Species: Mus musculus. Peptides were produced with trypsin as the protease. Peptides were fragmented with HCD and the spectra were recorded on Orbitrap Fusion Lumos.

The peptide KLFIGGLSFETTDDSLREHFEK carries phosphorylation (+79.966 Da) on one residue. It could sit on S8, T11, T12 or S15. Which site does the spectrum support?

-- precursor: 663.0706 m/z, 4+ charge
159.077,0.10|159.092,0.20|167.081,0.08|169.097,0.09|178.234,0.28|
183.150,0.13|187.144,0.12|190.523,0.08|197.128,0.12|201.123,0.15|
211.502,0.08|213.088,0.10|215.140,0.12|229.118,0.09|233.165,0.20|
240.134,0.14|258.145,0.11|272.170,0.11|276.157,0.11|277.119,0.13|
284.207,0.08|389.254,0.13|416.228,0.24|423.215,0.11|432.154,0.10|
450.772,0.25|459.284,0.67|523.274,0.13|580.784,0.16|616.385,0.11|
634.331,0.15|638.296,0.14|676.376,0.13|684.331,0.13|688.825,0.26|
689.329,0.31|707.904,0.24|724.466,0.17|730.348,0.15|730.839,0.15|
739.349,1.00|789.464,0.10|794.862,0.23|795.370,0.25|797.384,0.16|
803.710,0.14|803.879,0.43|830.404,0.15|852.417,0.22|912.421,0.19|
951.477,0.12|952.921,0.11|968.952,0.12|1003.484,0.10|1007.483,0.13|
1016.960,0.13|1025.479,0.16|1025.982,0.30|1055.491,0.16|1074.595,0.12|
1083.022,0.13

The modification resides on S8; written in full, KLFIGGLS[+79.9663]FETTDDSLREHFEK. The observation of y12²⁺ at 739.349 and y13²⁺ at 803.879 is consistent with S8 and inconsistent with T11. y11²⁺ at 688.825, y12²⁺ at 739.349 and y13²⁺ at 803.879 can be matched with the modification on S8, but not with it on T12. A modification at S8 accounts for y11²⁺ at 688.825, y12²⁺ at 739.349 and y13²⁺ at 803.879, whereas one at S15 does not.

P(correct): 95%
Peaks accounted for: 276.157 is y2 | 689.329 is y5 | 423.215 is y6²⁺ | 523.274 is y8²⁺ | 580.784 is y9²⁺ | 638.296 is y10²⁺ | 688.825 is y11²⁺ | 739.349 is y12²⁺ | 803.879 is y13²⁺ | 389.254 is b3 | 616.385 is b6 | 258.145 is y2-H2O | 730.348 is y12-H2O²⁺ | 730.839 is y12-NH3²⁺ | 794.862 is y13-H2O²⁺ | 795.370 is y13-NH3²⁺ | 1025.479 is y18-H3PO4²⁺ | 1074.595 is b10-H3PO4 | 797.384 is b15-H3PO4²⁺ | 1025.982 is y18-H3PO4²⁺ iso1